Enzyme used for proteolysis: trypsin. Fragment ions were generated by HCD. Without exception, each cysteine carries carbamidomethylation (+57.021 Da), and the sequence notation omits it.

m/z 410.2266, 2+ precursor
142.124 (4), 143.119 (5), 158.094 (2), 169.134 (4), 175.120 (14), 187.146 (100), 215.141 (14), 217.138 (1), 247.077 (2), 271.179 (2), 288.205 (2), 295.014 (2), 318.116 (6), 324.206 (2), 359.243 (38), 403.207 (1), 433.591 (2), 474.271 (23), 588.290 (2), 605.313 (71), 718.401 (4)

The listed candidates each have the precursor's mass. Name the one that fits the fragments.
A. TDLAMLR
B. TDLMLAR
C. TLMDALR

Candidate C. Series b and y, matched ions: 3 for A, 3 for B and 7 for C.

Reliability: very strong
Peak assignments:
- 158.094: y_1-NH3
- 175.120: y_1
- 187.146: a_2
- 215.141: b_2
- 247.077: int. MD
- 271.179: y_2-NH3
- 288.205: y_2
- 318.116: int. MDA
- 359.243: y_3
- 474.271: y_4
- 588.290: y_5-NH3
- 605.313: y_5
- 718.401: y_6